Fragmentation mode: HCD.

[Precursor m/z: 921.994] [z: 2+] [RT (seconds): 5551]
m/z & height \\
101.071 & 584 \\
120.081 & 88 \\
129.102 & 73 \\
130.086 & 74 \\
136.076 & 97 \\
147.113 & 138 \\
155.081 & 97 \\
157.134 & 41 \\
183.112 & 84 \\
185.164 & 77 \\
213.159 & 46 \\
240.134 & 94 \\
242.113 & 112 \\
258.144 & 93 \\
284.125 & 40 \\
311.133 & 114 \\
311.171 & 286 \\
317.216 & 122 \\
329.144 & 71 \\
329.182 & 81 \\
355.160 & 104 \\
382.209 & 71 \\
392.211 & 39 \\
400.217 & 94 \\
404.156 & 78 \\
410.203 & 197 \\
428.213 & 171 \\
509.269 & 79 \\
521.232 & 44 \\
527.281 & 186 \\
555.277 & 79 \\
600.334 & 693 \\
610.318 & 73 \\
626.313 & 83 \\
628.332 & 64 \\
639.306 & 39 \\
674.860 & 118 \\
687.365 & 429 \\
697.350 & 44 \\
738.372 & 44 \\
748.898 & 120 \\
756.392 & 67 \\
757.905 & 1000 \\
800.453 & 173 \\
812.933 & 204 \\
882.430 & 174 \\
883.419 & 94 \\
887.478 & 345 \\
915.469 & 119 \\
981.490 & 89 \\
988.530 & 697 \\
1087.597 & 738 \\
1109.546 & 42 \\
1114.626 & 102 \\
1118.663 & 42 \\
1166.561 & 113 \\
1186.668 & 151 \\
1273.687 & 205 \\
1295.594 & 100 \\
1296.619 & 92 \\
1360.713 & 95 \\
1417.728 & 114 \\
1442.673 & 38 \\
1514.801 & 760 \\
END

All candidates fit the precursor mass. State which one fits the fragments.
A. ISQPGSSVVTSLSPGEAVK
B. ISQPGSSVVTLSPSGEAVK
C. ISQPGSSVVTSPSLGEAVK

ISQPGSSVVTSLSPGEAVK, listed as A. The b and y ion matches total 16 for A, 14 for B and 14 for C.

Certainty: firm
Ion assignments:
147.113,y1
317.216,y3
600.334,y6
687.365,y7
800.453,y8
887.478,y9
988.530,y10
1087.597,y11
1186.668,y12
1273.687,y13
1360.713,y14
1417.728,y15
1514.801,y16
757.905,y16++
329.182,b3
756.392,b8
129.102,y1-H2O
130.086,y1-NH3
748.898,y16-H2O++
812.933,y17-H2O++
183.112,b2-H2O
311.171,b3-H2O
639.306,b7-H2O
738.372,b8-H2O
155.081,internal PG
242.113,internal PGS
284.125,internal PGE
329.144,internal PGSS
355.160,internal PGEA
428.213,internal PGSSV
527.281,internal PGSSVV
101.071,immonium Q